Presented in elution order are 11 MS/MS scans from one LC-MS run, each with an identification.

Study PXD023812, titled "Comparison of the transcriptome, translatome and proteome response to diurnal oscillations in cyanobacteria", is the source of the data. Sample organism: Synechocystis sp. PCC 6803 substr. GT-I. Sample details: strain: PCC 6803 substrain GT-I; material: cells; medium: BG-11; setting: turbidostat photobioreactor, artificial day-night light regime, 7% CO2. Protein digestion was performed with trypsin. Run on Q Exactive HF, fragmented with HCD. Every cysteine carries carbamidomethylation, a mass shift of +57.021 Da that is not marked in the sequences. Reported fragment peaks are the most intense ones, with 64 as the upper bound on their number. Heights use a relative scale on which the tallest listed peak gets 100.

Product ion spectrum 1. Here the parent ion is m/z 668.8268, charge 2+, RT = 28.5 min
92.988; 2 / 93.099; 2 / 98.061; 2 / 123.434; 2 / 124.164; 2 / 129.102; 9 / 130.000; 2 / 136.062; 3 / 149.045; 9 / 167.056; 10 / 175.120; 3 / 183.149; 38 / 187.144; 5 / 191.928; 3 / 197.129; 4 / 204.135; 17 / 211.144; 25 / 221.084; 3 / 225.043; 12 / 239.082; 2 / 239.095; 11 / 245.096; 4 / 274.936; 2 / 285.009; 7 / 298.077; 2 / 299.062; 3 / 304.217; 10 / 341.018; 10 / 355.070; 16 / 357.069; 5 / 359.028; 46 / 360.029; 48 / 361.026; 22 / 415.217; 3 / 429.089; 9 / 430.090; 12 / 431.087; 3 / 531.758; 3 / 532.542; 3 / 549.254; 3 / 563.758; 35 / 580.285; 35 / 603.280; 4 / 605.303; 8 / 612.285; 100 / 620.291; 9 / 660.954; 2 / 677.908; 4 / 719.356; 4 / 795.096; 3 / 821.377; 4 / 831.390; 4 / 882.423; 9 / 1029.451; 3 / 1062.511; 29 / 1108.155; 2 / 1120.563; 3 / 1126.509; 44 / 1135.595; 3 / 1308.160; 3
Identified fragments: 129.102 (y1-18) | 183.149 (a2) | 204.135 (y2) | 211.144 (b2) | 245.096 (int(PM(+15.99))) | 531.758 (y10-64^2+) | 549.254 (y5) | 563.758 (y10^2+) | 580.285 (y11-64^2+) | 603.280 (y11-18^2+) | 612.285 (y11^2+) | 620.291 (y6) | 719.356 (y7) | 882.423 (y8) | 1029.451 (y9) | 1062.511 (y10-64) | 1126.509 (y10)
Leading candidate: LPPM(+15.99)YVASEEGK
Conf.: 99%
Close rivals: nothing close
Chemical formula: C59H93N13O20S | Calculated monoisotopic mass: 1335.6381 Da | Precursor mass error: +0.7 ppm | Matched intensity: 54% | Bond coverage: 8 of 11 | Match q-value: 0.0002 | Neutral mass: 1335.639 Da | Residues whose order the peaks leave open: S8-E10, G11-K12

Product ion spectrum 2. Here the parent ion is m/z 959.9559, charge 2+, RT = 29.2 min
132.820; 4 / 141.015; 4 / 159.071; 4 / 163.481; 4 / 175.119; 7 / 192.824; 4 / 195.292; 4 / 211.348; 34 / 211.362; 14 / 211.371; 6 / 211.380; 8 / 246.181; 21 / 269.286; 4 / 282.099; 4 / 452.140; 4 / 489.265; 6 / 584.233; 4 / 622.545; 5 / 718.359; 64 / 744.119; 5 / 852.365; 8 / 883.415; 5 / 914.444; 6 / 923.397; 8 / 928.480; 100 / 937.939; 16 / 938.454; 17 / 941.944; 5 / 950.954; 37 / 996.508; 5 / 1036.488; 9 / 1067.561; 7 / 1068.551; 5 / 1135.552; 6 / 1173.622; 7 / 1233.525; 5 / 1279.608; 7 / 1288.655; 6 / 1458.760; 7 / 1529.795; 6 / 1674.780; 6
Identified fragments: 175.119 (y1) | 718.359 (y14^2+) | 852.365 (y8) | 923.397 (y9) | 950.954 (precursor-18^2+) | 996.508 (b10) | 1036.488 (y10) | 1067.561 (b11) | 1135.552 (y11) | 1279.608 (y13)
Leading candidate: (-17.03)-QTVGDRGSVIAGTGSNCTR
Conf.: 90%
Close rivals: nothing close
Chemical formula: C75H127N27O30S | Calculated monoisotopic mass: 1917.8963 Da | Precursor mass error: +0.5 ppm | Matched intensity: 33% | Bond coverage: 7 of 18 | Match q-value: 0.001 | Neutral mass: 1917.897 Da | Residues whose order the peaks leave open: Q1-D5, G7-S8, G12-T18

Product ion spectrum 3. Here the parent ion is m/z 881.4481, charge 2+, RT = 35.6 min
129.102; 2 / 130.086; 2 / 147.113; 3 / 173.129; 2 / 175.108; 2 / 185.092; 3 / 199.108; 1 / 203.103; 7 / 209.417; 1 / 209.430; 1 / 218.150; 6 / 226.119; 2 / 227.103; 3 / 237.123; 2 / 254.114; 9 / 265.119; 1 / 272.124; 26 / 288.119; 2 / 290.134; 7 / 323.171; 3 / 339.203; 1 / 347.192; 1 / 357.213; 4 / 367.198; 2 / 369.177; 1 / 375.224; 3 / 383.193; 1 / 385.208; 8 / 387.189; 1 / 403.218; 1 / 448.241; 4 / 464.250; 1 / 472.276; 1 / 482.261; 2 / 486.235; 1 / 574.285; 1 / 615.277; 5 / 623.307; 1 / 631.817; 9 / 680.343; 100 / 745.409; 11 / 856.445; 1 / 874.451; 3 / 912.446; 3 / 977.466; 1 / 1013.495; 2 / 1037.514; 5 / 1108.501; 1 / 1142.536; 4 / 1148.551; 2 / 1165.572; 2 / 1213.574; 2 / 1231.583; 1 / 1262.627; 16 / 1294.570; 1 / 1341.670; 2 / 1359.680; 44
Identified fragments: 129.102 (y1-18) | 130.086 (y1-17) | 147.113 (y1) | 175.108 (a2) | 185.092 (b2-18) | 199.108 (int(PT)) | 203.103 (b2) | 218.150 (y2) | 226.119 (int(PQ)) | 227.103 (int(EP)) | 272.124 (b3-18) | 290.134 (b3) | 323.171 (int(PPQ)) | 347.192 (y3) | 375.224 (a4) | 385.208 (b4-18) | 403.218 (b4) | 448.241 (y4) | 482.261 (b5-18) | 486.235 (int(PPQY)) | 574.285 (y10-18^2+) | 615.277 (int(PPQYE)) | 623.307 (y11-17^2+) | 631.817 (y11^2+) | 680.343 (y12^2+) | 745.409 (y7) | 856.445 (y8-18) | 874.451 (y8) | 1037.514 (y9) | 1148.551 (y10-17) | 1165.572 (y10) | 1262.627 (y11) | 1341.670 (y12-18) | 1359.680 (y12)
Leading candidate: TTSLPPQYEPTVTEAK
Conf.: 99%
Close rivals: nothing close
Chemical formula: C78H124N18O28 | Calculated monoisotopic mass: 1760.8832 Da | Precursor mass error: -0.9 ppm | Matched intensity: 86% | Bond coverage: 12 of 15 | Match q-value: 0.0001 | Neutral mass: 1760.882 Da | Residues whose order the peaks leave open: P10-V12

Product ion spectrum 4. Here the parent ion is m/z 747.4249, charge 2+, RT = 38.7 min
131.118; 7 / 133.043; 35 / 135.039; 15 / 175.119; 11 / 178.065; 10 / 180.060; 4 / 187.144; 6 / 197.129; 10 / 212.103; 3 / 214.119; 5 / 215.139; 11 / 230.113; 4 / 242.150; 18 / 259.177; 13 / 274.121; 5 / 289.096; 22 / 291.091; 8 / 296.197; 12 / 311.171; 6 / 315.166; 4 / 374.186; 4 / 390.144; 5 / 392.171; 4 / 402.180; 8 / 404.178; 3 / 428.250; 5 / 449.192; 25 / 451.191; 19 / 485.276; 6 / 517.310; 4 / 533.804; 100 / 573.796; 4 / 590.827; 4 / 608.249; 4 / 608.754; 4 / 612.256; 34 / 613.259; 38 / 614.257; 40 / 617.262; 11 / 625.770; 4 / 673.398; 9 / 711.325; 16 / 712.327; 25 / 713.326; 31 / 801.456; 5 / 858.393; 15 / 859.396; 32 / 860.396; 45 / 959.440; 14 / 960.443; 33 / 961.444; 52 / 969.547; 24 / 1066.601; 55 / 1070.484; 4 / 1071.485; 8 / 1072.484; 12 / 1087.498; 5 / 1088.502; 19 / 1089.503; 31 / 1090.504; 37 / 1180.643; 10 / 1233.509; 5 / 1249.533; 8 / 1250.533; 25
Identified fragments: 175.119 (y1) | 187.144 (a2) | 197.129 (b2-18) | 215.139 (b2) | 296.197 (b3-18) | 311.171 (int(VNP)) | 315.166 (int(TVN)) | 428.250 (b4) | 485.276 (y10^2+) | 517.310 (y5) | 533.804 (y11^2+) | 590.827 (y12^2+) | 673.398 (y7) | 801.456 (y8) | 969.547 (y10) | 1066.601 (y11) | 1180.643 (y12)
Leading candidate: LTVNPPAQGVALTGR
Conf.: 99%
Close rivals: nothing close
Chemical formula: C65H112N20O20 | Calculated monoisotopic mass: 1492.8362 Da | Precursor mass error: -0.6 ppm | Matched intensity: 27% | Bond coverage: 8 of 14 | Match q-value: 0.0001 | Neutral mass: 1492.835 Da | Residues whose order the peaks leave open: L1-T2, P6-A7, G9-V10, A11-G14

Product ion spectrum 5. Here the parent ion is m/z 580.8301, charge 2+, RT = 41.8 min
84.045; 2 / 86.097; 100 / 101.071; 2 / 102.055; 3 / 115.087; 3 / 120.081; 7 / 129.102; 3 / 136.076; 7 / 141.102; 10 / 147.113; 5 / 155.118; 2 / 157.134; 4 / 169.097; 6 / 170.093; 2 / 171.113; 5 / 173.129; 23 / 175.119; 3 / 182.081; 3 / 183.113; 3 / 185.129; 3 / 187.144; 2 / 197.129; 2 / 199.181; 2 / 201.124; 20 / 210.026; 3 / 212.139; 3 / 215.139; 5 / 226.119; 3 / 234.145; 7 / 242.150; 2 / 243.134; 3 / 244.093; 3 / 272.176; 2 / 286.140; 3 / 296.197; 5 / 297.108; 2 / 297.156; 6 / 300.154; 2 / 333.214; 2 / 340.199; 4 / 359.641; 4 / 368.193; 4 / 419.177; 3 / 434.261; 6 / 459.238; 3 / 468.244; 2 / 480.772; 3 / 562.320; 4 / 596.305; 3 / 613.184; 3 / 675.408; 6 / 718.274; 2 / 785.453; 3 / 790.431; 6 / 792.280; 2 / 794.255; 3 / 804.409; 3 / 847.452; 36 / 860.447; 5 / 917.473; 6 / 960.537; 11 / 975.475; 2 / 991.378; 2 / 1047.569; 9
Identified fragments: 84.045 (Q-17 immonium) | 86.097 (L/I immonium) | 101.071 (Q immonium) | 129.102 (y1-18) | 147.113 (y1) | 171.113 (int(IG)) | 173.129 (a2) | 183.113 (b2-18) | 201.124 (b2) | 234.145 (y2) | 242.150 (int(LQ)) | 286.140 (int(IGD)) | 296.197 (b3-18) | 333.214 (y3) | 434.261 (y4) | 468.244 (b5-18) | 480.772 (y9^2+) | 562.320 (y5) | 675.408 (y6) | 790.431 (y7) | 847.452 (y8) | 960.537 (y9) | 1047.569 (y10)
Leading candidate: LSIGDLQTVSK
Conf.: 99%
Close rivals: nothing close
Chemical formula: C50H89N13O18 | Calculated monoisotopic mass: 1159.6449 Da | Precursor mass error: +0.7 ppm | Matched intensity: 65% | Bond coverage: 10 of 10 | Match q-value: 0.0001 | Neutral mass: 1159.646 Da | Residues whose order the peaks leave open: none

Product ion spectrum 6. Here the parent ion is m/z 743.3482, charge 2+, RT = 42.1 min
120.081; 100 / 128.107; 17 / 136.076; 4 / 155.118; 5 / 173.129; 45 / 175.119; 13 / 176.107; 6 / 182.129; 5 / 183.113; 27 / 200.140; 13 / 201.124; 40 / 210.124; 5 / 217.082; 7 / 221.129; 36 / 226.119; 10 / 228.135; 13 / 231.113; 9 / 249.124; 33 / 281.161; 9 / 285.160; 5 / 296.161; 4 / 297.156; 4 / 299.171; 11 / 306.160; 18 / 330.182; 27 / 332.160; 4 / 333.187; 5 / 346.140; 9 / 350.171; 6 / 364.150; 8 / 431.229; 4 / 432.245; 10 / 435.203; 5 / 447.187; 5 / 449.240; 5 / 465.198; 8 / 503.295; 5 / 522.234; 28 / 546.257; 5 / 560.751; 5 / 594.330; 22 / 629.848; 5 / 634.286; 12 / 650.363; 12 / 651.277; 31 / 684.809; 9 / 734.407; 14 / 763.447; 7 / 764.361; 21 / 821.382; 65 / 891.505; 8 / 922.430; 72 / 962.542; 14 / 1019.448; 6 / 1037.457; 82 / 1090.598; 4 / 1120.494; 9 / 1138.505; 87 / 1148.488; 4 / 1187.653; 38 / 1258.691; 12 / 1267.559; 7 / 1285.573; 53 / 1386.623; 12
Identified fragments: 120.081 (F immonium) | 173.129 (a2) | 175.119 (y1) | 183.113 (b2-18) | 201.124 (b2) | 217.082 (int(TD)) | 221.129 (int(TF-28)) | 231.113 (int(TF-18)) | 249.124 (int(TF)) | 306.160 (y2) | 330.182 (b3-18) | 332.160 (int(TFT-18)) | 346.140 (int(FTD-18)) | 350.171 (int(TFT)) | 364.150 (int(FTD)) | 431.229 (b4-18) | 435.203 (y3) | 449.240 (b4) | 465.198 (int(TFTD)) | 522.234 (y4) | 546.257 (b5-18) | 560.751 (y10-18^2+) | 634.286 (y11-18^2+) | 651.277 (y5) | 684.809 (y12-18^2+) | 764.361 (y6) | 821.382 (y7) | 922.430 (y8) | 1019.448 (y9-18) | 1037.457 (y9) | 1120.494 (y10-18) | 1138.505 (y10) | 1267.559 (y11-18) | 1285.573 (y11) | 1386.623 (y12)
Leading candidate: VTFTDTGLESEMR
Conf.: 99%
Close rivals: nothing close
Chemical formula: C62H100N16O24S | Calculated monoisotopic mass: 1484.6817 Da | Precursor mass error: +0.1 ppm | Matched intensity: 77% | Bond coverage: 12 of 12 | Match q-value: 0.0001 | Neutral mass: 1484.682 Da | Residues whose order the peaks leave open: none
Further peaks fit a co-eluting peptide: QVAPQAQIFAVSAR (2+, m/z 743.41): 228.135 (b2) | 299.171 (b3) | 333.187 (y3) | 503.295 (y5) | 650.363 (y6) | 763.447 (y7) | 891.505 (y8) | 962.542 (y9) | 1090.598 (y10) | 1187.653 (y11) | 1258.691 (y12)

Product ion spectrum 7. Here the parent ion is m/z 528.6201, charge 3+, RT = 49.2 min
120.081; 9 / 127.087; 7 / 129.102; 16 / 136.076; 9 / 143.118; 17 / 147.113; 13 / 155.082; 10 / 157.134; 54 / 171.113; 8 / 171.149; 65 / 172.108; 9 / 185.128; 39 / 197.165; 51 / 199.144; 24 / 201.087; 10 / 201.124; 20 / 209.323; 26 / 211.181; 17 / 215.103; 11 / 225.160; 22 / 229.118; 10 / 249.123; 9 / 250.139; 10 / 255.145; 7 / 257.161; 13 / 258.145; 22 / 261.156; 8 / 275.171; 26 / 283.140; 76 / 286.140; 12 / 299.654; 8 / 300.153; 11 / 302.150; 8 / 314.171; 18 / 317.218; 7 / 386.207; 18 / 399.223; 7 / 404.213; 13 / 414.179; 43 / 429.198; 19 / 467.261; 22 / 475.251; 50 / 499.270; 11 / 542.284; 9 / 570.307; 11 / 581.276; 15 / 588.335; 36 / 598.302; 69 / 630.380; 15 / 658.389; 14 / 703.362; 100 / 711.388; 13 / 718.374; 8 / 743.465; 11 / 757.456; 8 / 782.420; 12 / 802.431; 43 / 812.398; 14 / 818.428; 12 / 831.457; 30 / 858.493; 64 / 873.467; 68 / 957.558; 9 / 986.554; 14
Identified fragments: 127.087 (int(PG-28)) | 129.102 (y1-18) | 143.118 (int(AV-28)) | 147.113 (y1) | 155.082 (int(PG)) | 157.134 (a2) | 171.113 (int(AV)) | 185.128 (b2) | 201.087 (int(AE)) | 201.124 (int(DL-28)) | 215.103 (int(VD)) | 229.118 (int(DL)) | 257.161 (y2-18) | 258.145 (y2-17) | 275.171 (y2) | 283.140 (int(PGQ)) | 286.140 (int(AVD)) | 300.153 (int(DLA)) | 314.171 (int(LAE)) | 386.207 (y3-18) | 399.223 (int(IAVD)) | 404.213 (y3) | 414.179 (int(PGQM)) | 429.198 (int(DLAE)) | 467.261 (b5) | 475.251 (y4) | 570.307 (a6) | 581.276 (b6-17) | 588.335 (y5) | 598.302 (b6) | 703.362 (y6) | 711.388 (b7) | 782.420 (b8) | 802.431 (y7) | 873.467 (y8) | 986.554 (y9)
Leading candidate: LAPGQMIAVDLAEQK
Conf.: 99%
Close rivals: nothing close
Chemical formula: C69H118N18O22S | Calculated monoisotopic mass: 1582.8389 Da | Precursor mass error: -0.3 ppm | Matched intensity: 66% | Bond coverage: 11 of 14 | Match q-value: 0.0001 | Neutral mass: 1582.838 Da | Residues whose order the peaks leave open: L1-A2, P3-Q5

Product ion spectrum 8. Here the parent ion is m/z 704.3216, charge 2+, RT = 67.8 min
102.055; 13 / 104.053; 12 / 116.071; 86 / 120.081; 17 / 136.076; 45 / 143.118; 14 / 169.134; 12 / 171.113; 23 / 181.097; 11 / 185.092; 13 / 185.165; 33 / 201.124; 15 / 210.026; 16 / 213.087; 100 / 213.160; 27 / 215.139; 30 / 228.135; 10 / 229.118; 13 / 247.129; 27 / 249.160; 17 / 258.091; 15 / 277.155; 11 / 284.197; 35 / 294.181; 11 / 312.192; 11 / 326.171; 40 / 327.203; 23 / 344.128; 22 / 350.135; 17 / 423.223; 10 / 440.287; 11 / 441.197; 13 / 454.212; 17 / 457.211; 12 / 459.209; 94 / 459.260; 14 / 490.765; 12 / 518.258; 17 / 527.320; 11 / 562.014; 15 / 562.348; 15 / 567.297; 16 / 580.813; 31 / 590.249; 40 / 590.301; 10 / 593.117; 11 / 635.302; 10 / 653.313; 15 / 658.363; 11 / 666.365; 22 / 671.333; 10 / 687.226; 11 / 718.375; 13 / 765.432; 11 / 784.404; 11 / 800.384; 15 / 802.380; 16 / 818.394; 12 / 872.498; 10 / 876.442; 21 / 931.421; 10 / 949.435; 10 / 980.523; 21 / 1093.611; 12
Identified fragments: 102.055 (a1) | 104.053 (M immonium) | 120.081 (F immonium) | 213.087 (b2-18) | 229.118 (y2-18) | 247.129 (y2) | 294.181 (int(PTL-18)) | 312.192 (int(PTL)) | 326.171 (int(PDL)) | 344.128 (int(MPD)) | 441.197 (y4-18) | 457.211 (int(MPDL)) | 459.209 (y4) | 459.260 (int(PTLF)) | 590.249 (y5) | 590.301 (int(PTLFM)) | 653.313 (b6-18) | 800.384 (b7-18) | 818.394 (b7) | 931.421 (b8-18) | 949.435 (b8)
Leading candidate: ETEPTLFMPDLD
Conf.: 90%
Close rivals: nothing close
Chemical formula: C62H94N12O23S | Calculated monoisotopic mass: 1406.6275 Da | Precursor mass error: +0.8 ppm | Matched intensity: 39% | Bond coverage: 3 of 11 | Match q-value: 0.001 | Neutral mass: 1406.629 Da | Residues whose order the peaks leave open: E1-F7, P9-D10, L11-D12
Further peaks fit a co-eluting peptide: VINLSPCPVLVVP (2+, m/z 703.91): 116.071 (y1) | 213.160 (b2) | 215.139 (y2) | 327.203 (b3) | 440.287 (b4) | 527.320 (b5) | 784.404 (b7) | 980.523 (b9) | 1093.611 (b10)

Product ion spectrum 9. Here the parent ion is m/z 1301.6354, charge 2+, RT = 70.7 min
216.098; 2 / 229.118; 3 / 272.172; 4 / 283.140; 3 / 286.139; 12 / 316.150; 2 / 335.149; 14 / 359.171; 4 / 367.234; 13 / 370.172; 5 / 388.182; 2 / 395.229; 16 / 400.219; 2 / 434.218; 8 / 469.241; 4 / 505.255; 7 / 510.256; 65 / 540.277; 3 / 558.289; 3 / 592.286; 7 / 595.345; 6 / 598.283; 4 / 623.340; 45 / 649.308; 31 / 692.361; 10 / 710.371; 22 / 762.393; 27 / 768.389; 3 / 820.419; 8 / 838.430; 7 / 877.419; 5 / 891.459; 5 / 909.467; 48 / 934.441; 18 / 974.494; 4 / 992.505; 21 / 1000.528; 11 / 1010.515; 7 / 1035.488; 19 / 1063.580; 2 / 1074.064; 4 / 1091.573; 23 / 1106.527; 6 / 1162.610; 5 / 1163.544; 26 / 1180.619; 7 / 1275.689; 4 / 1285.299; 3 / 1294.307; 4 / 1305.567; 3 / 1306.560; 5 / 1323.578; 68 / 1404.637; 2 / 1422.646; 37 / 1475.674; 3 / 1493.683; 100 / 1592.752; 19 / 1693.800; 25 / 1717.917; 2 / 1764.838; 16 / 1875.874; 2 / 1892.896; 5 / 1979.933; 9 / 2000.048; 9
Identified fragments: 216.098 (int(SQ)) | 229.118 (int(ID)) | 286.139 (int(GID)) | 316.150 (int(DLS)) | 335.149 (y2) | 367.234 (a4) | 388.182 (int(SQAT)) | 395.229 (b4) | 400.219 (int(LSQA)) | 434.218 (y3) | 505.255 (y4) | 510.256 (b5) | 592.286 (y5) | 595.345 (a6) | 623.340 (b6) | 649.308 (y6) | 692.361 (b7-18) | 710.371 (b7) | 762.393 (y7) | 820.419 (b8-18) | 838.430 (b8) | 877.419 (y8) | 891.459 (b9-18) | 909.467 (b9) | 934.441 (y9) | 992.505 (b10-18) | 1010.515 (b10) | 1035.488 (y10) | 1091.573 (b11-18) | 1106.527 (y11) | 1162.610 (b12-18) | 1163.544 (y12) | 1180.619 (b12) | 1305.567 (y13-18) | 1306.560 (y13-17) | 1323.578 (y13) | 1404.637 (y14-18) | 1422.646 (y14) | 1475.674 (y15-18) | 1493.683 (y15) | 1592.752 (y16) | 1693.800 (y17) | 1764.838 (y18) | 1875.874 (y19-17) | 1892.896 (y19) | 1979.933 (y20)
Leading candidate: (-17.03)-QLGIDLSQATVAVCGATGDIGSAVCR
Conf.: 99%
Close rivals: nothing close
Chemical formula: C107H180N32O39S2 | Calculated monoisotopic mass: 2601.2527 Da | Precursor mass error: +1.4 ppm | Matched intensity: 91% | Bond coverage: 21 of 25 | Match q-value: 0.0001 | Neutral mass: 2601.256 Da | Residues whose order the peaks leave open: Q1-I4, C25-R26

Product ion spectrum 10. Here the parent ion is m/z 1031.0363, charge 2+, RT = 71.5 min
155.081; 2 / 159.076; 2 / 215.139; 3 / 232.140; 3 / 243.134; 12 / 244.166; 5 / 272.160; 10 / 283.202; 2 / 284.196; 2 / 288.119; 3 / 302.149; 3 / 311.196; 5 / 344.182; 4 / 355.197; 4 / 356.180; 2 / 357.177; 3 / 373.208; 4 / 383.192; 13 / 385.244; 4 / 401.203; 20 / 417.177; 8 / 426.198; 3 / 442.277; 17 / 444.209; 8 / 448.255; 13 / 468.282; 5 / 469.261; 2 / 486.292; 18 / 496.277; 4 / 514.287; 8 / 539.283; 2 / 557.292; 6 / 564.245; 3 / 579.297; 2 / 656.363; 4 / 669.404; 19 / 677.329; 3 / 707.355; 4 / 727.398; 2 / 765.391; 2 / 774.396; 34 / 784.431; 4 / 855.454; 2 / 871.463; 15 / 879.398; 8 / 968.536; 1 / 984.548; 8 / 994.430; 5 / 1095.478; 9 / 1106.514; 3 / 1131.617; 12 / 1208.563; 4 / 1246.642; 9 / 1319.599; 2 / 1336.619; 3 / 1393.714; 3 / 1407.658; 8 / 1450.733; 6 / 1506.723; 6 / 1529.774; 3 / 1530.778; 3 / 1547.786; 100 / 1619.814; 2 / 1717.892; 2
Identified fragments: 155.081 (int(PG)) | 159.076 (int(TG)) | 215.139 (a2) | 232.140 (y2) | 243.134 (b2) | 272.160 (int(TGI)) | 288.119 (int(ETG)) | 302.149 (int(PGF)) | 344.182 (b3) | 373.208 (a4) | 383.192 (b4-18) | 401.203 (b4) | 417.177 (int(PGFD)) | 442.277 (y4) | 486.292 (a5) | 496.277 (b5-18) | 514.287 (b5) | 564.245 (int(PGFDF)) | 669.404 (y7) | 677.329 (int(PGFDFL)) | 765.391 (y15-18^2+) | 774.396 (y15^2+) | 784.431 (y8) | 871.463 (y9) | 984.548 (y10) | 1131.617 (y11) | 1246.642 (y12) | 1393.714 (y13) | 1450.733 (y14) | 1506.723 (b15) | 1529.774 (y15-18) | 1530.778 (y15-18 isotope) | 1547.786 (y15) | 1717.892 (y17)
Leading candidate: LETGIPGFDFLSDGGLPLGR
Conf.: 99%
Close rivals: nothing close
Chemical formula: C94H145N23O29 | Calculated monoisotopic mass: 2060.0579 Da | Precursor mass error: +0.1 ppm | Matched intensity: 75% | Bond coverage: 15 of 19 | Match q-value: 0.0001 | Neutral mass: 2060.058 Da | Residues whose order the peaks leave open: L1-E2, P17-L18, G19-R20

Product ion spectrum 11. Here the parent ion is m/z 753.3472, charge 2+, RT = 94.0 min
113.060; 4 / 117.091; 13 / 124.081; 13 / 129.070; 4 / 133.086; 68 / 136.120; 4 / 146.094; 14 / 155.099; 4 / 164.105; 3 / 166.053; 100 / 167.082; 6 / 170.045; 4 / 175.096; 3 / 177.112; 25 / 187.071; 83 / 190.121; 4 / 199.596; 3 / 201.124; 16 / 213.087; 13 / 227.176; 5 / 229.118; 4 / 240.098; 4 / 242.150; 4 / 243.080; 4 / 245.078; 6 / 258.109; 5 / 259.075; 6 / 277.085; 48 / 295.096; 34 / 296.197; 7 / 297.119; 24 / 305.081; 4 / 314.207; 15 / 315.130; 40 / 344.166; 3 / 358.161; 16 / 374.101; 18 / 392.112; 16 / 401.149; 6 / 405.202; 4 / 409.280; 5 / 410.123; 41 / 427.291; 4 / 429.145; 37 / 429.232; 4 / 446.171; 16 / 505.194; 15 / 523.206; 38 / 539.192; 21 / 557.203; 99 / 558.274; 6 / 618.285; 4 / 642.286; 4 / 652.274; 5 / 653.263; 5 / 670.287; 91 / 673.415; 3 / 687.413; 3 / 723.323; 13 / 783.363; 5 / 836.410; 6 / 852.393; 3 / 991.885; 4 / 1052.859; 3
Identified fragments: 166.053 (y1) | 187.071 (int(GE)) | 201.124 (int(LS)) | 227.176 (int(LL)) | 229.118 (int(LD)) | 240.098 (int(EQ-18)) | 242.150 (int(QL)) | 243.080 (b2) | 245.078 (int(DE)) | 258.109 (int(EQ)) | 277.085 (y2-18) | 295.096 (y2) | 296.197 (int(LLS-18)) | 297.119 (int(GEQ-18)) | 314.207 (int(LLS)) | 315.130 (int(GEQ)) | 358.161 (int(LDE)) | 392.112 (y3-18) | 401.149 (a4) | 410.123 (y3) | 427.291 (int(LLSI)) | 429.145 (b4) | 429.232 (int(SILD)) | 446.171 (int(MGEQ)) | 505.194 (y4-18) | 523.206 (y4) | 539.192 (b5-18) | 557.203 (b5) | 618.285 (y5-18) | 652.274 (b6-18) | 653.263 (b6-17) | 670.287 (b6) | 723.323 (y6) | 783.363 (b7) | 836.410 (y7) | 852.393 (b8-18)
Leading candidate: (-17.03)-QMGEQLLSILDEM(+15.99)
Conf.: 99%
Close rivals: nothing close
Chemical formula: C63H104N14O24S2 | Calculated monoisotopic mass: 1504.6789 Da | Precursor mass error: +0.6 ppm | Matched intensity: 77% | Bond coverage: 9 of 12 | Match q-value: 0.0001 | Neutral mass: 1504.680 Da | Residues whose order the peaks leave open: Q1-M2, G3-E4, S8-I9